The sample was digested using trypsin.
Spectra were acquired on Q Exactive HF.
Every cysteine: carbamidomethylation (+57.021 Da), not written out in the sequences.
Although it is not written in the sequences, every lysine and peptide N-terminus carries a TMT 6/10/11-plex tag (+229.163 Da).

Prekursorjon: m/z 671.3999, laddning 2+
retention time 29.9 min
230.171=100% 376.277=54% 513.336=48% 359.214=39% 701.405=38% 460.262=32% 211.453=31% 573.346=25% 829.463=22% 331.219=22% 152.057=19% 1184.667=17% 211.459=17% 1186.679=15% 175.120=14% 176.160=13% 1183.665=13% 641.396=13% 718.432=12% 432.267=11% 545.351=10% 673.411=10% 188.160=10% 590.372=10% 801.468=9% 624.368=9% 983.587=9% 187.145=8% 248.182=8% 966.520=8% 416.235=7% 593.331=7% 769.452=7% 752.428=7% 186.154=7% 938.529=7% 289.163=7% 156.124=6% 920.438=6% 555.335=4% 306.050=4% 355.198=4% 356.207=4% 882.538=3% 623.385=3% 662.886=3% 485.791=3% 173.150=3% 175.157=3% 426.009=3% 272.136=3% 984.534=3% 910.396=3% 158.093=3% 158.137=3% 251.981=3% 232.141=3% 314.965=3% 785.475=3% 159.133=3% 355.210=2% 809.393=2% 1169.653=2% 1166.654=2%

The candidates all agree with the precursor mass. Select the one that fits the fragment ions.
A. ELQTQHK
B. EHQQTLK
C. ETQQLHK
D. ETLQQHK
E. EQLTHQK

Select D (ETLQQHK).

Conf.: very strong
Explained peaks: 230.17 [cleaved tag], 376.28 [y1], 513.34 [y2], 359.21 [b1], 701.41 [b4], 460.26 [b2], 573.35 [b3], 829.46 [b5], 331.22 [a1], 641.40 [y3], 432.27 [a2], 545.35 [a3], 673.41 [a4], 801.47 [a5], 624.37 [y3-NH3], 983.59 [y6], 966.52 [b6], 769.45 [y4], 752.43 [y4-NH3], 938.53 [a6], 555.34 [b3-H2O], 882.54 [y5], 623.39 [y3-H2O], 662.89 [precursor-NH3++]